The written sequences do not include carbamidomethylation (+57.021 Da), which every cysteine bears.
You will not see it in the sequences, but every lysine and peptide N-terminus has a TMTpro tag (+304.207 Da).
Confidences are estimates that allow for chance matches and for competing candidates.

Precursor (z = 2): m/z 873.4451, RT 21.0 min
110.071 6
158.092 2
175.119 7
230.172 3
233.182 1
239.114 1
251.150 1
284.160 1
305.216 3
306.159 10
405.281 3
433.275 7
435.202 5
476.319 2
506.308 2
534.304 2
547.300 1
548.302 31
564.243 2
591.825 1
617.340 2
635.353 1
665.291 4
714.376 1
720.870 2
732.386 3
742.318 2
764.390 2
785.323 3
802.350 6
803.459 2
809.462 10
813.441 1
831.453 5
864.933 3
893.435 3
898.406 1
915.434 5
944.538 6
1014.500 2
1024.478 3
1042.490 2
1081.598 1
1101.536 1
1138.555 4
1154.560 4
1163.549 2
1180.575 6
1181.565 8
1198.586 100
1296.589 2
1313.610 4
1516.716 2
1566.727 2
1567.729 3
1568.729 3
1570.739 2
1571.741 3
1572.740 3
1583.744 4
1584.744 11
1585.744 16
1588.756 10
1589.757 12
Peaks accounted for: {"y1 +R": 175.119, "y2 +M": 306.159, "y3 +E": 435.202, "y4 +E": 564.243, "y5 +T": 665.291, "y6 +H": 802.350, "y7 +L": 915.434, "y8 +V": 1014.500, "y9 +S": 1101.536, "y10 +P": 1198.586, "y11 +D": 1313.610, "b1 +Q": 433.275, "b2 +D": 548.302, "b4 +PS": 732.386, "b5 +V": 831.453, "b6 +L": 944.538, "b7 +H": 1081.598, "b8++ +T": 591.825, "b10++ +EE": 720.870, "y1-NH3": 158.092, "y6-NH3": 785.323, "y7-NH3": 898.406, "y10-H2O": 1180.575, "y10-NH3": 1181.565, "y11-NH3": 1296.589, "b4-H2O": 714.376, "b5-H2O": 813.441, "a1": 405.281, "a5": 803.459, "p-NH3++": 864.933, "int. HT": 239.114, "int. LH": 251.150, "int. PSV": 284.160, "int. PSVLH": 534.304, "int. PSVLHT": 635.353, "H immonium": 110.071, "intact tag": 305.216}
Peptide call: QDPSVLHTEEMR [near certain]
PTMs: only the fixed ones | Theoretical neutral mass: 1744.8739 Da | Mass error: +1.0 ppm | Bonds covered: 11 of 11 | Order taken from the database: none

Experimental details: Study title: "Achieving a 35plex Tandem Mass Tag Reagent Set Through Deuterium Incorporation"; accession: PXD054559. The analysed material came from Homo sapiens. Conditions of this sample: material: cells. Digestion was done with trypsin. MS2 fragmentation method: HCD.